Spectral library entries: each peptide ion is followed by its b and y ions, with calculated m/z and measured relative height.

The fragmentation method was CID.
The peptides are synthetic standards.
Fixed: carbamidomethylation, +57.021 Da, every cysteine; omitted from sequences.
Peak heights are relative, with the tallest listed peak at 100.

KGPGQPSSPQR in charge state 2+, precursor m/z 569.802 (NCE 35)
175.119 <2> <y1+>; 186.124 <2> <b2+>; 283.176 <9> <b3+>; 336.177 <2> <y6++>; 340.198 <17> <b4+>; 400.230 <10> <y3+>
468.257 <9> <b5+>; 477.244 <28> <y9++>; 482.746 <2> <b10++>; 487.262 <4> <y4+>; 505.754 <18> <y10++>; 652.341 <2> <b7+>
671.347 <100> <y6+>; 739.373 <5> <b8+>; 799.406 <3> <y7+>; 856.427 <6> <y8+>; 953.480 <8> <y9+>; 964.485 <7> <b10+>
1010.501 <20> <y10+>

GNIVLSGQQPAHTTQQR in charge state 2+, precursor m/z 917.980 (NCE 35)
285.156 <4> <b3+>; 303.178 <1> <y2+>; 384.224 <5> <b4+>; 431.236 <5> <y3+>; 469.744 <5> <y8++>; 497.308 <7> <b5+>
532.284 <11> <y4+>; 584.340 <4> <b6+>; 597.802 <3> <y10++>; 626.313 <3> <y11++>; 633.331 <26> <y5+>; 641.362 <2> <b7+>
652.341 <1> <b13++>; 669.829 <13> <y12++>; 726.371 <10> <y13++>; 766.894 <6> <b15++>; 769.420 <8> <b8+>; 770.390 <28> <y6+>
775.905 <10> <y14++>; 832.447 <4> <y15++>; 841.427 <6> <y7+>; 889.469 <2> <y16++>; 897.479 <17> <b9+>; 938.480 <100> <y8+>
1065.569 <5> <b11+>; 1066.539 <22> <y9+>; 1194.597 <7> <y10+>; 1202.628 <16> <b12+>; 1251.619 <21> <y11+>; 1303.675 <9> <b13+>
1338.651 <30> <y12+>; 1404.723 <3> <b14+>; 1451.735 <16> <y13+>; 1532.782 <3> <b15+>; 1550.803 <1> <y14+>; 1660.840 <4> <b16+>

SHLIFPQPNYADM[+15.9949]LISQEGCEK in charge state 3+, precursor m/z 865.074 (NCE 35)
276.155 <2> <y2+>; 338.182 <5> <b3+>; 348.197 <2> <b6++>; 375.658 <3> <y6++>; 412.227 <1> <b7++>; 419.174 <4> <y7++>
436.186 <8> <y3+>; 451.266 <13> <b4+>; 460.753 <1> <b8++>; 493.208 <19> <y4+>; 517.775 <4> <b9++>; 532.258 <4> <y9++>
598.335 <16> <b5+>; 599.306 <11> <b10++>; 605.776 <4> <y10++>; 622.250 <24> <y5+>; 634.825 <6> <b11++>; 663.289 <7> <y11++>
692.338 <15> <b12++>; 695.388 <4> <b6+>; 698.808 <7> <y12++>; 750.309 <35> <y6+>; 765.856 <27> <b13++>; 780.339 <14> <y13++>
822.398 <65> <b14++>; 823.446 <43> <b7+>; 837.341 <100> <y7+>; 878.940 <46> <b15++>; 885.887 <34> <y15++>; 920.499 <2> <b8+>
922.456 <19> <b16++>; 949.917 <4> <y16++>; 950.425 <32> <y8+>; 986.485 <30> <b17++>; 998.443 <25> <y17++>; 1034.542 <7> <b9+>
1051.007 <34> <b18++>; 1063.509 <15> <y9+>; 1071.977 <33> <y18++>; 1079.517 <17> <b19++>; 1128.519 <8> <y19++>; 1159.533 <10> <b20++>
1185.061 <8> <y20++>; 1197.605 <6> <b10+>; 1210.544 <11> <y10+>; 1224.054 <17> <b21++>; 1253.591 <2> <y21++>; 1268.642 <6> <b11+>
1325.571 <5> <y11+>; 1383.669 <4> <b12+>; 1396.608 <6> <y12+>; 1770.767 <2> <y15+>

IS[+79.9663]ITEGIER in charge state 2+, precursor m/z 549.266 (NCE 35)
175.119 <9> <y1+>; 281.090 <19> <b2+>; 304.162 <33> <y2+>; 352.682 <6> <y6++>; 394.174 <6> <b3+>; 409.224 <12> <y7++>
417.246 <10> <y3+>; 474.267 <80> <y4+>; 495.221 <5> <b4+>; 603.310 <49> <y5+>; 624.264 <14> <b5+>; 681.286 <2> <b6+>
704.357 <100> <y6+>; 794.370 <3> <b7+>; 817.441 <47> <y7+>; 923.412 <4> <b8+>; 984.440 <18> <y8+>

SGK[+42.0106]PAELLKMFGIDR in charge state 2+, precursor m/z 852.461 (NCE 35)
290.146 <1> <y2+>; 315.166 <12> <b3+>; 403.230 <2> <y3+>; 412.219 <1> <b4+>; 460.251 <10> <y4+>; 483.256 <3> <b5+>
546.815 <1> <y9++>; 549.305 <1> <b10++>; 607.320 <15> <y5+>; 611.337 <2> <y10++>; 612.299 <3> <b6+>; 646.855 <5> <y11++>
651.350 <1> <b12++>; 695.382 <100> <y12++>; 707.892 <2> <b13++>; 725.383 <6> <b7+>; 738.360 <32> <y6+>; 765.405 <2> <b14++>
780.434 <11> <y13++>; 808.945 <6> <y14++>; 838.467 <7> <b8+>; 866.455 <24> <y7+>; 966.562 <4> <b9+>; 979.539 <24> <y8+>
1092.623 <21> <y9+>; 1097.602 <8> <b10+>; 1221.666 <10> <y10+>; 1244.671 <8> <b11+>; 1292.703 <5> <y11+>; 1301.692 <2> <b12+>
1389.756 <58> <y12+>; 1414.776 <2> <b13+>; 1529.803 <11> <b14+>

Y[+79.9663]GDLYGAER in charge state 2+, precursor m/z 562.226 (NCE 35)
175.119 <3> <y1+>; 301.058 <30> <b2+>; 304.162 <18> <y2+>; 375.199 <9> <y3+>; 416.085 <16> <b3+>; 432.220 <100> <y4+>
529.169 <29> <b4+>; 595.283 <80> <y5+>; 692.233 <50> <b5+>; 708.367 <19> <y6+>; 749.254 <6> <b6+>; 820.291 <15> <b7+>
823.394 <6> <y7+>; 880.416 <2> <y8+>; 949.334 <7> <b8+>

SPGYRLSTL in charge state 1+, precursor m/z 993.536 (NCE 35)
405.177 <3> <b4+>; 561.278 <36> <b5+>; 589.367 <6> <y5+>; 674.362 <6> <b6+>; 752.430 <14> <y6+>; 761.394 <12> <b7+>
809.452 <100> <y7+>; 862.442 <48> <b8+>; 906.504 <15> <y8+>

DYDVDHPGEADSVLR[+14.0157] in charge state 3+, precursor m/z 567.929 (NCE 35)
279.098 <8> <b2+>; 302.219 <2> <y2+>; 394.124 <8> <b3+>; 401.287 <2> <y3+>; 479.254 <3> <y9++>; 488.319 <3> <y4+>
493.193 <5> <b4+>; 514.701 <2> <b9++>; 547.783 <3> <y10++>; 550.220 <7> <b10++>; 603.346 <2> <y5+>; 605.297 <21> <y11++>
608.220 <4> <b5+>; 651.249 <2> <b12++>; 654.831 <17> <y12++>; 674.383 <2> <y6+>; 700.784 <1> <b13++>; 712.344 <100> <y13++>
745.279 <1> <b6+>